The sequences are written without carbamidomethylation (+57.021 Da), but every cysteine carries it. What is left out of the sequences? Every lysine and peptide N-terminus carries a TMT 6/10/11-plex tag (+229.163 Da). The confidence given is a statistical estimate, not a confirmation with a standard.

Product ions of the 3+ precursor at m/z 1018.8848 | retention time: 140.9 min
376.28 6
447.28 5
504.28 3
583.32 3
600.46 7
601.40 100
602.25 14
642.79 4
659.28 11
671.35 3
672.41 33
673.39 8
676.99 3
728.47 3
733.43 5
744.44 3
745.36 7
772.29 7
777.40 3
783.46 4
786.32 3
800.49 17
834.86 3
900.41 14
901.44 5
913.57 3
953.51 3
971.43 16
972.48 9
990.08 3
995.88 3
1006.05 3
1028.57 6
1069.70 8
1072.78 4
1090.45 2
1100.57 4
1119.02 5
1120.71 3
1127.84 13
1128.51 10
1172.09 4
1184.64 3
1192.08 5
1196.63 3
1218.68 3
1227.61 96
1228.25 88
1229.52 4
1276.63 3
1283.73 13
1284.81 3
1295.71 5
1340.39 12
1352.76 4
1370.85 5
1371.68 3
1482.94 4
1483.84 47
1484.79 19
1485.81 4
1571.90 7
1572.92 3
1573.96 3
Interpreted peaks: y1 +K = 376.28, y2 +A = 447.28, y3 +G = 504.28, y4 +P = 601.40, y5 +A = 672.41, y6 +Q = 800.49, y7 +I = 913.57, y8 +D = 1028.57, y13 = 1571.90, b5 = 745.36, b8 +PNL = 1069.70, b9 +D = 1184.64, b10 +V = 1283.73, b12 +SL = 1483.84, b15++ +PSM = 900.41, b19++ = 1128.51, b21++ +QA = 1227.61, b24++ +PGA = 1340.39, y6-NH3 = 783.46, b11-H2O = 1352.76, b12-H2O++ = 733.43, b21-H2O++ = 1218.68, b23-H2O++ = 1295.71, y4 isotope = 602.25, y5 isotope = 673.39, b10 isotope = 1284.81, b12 isotope = 1484.79, y13 isotope = 1572.92
Suggested sequence: VEVTSPNLDVSLPSMEVDIQAPGAK (secure)
Calculated monoisotopic mass: 3053.6360 Da | Precursor mass error: -1.1 ppm | Backbone bonds with an ion: 14 of 24 | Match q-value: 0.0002 | Protein: Protein AHNAK2 (AHNAK2, Q8IVF2)

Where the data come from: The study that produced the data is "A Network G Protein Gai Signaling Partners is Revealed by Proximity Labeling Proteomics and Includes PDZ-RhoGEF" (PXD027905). Sample origin: Homo sapiens. The proteins had been digested by trypsin. The spectra come from Orbitrap Fusion, and fragmentation was by CID. Fragments were measured at unit resolution, so match them within 0.5 m/z.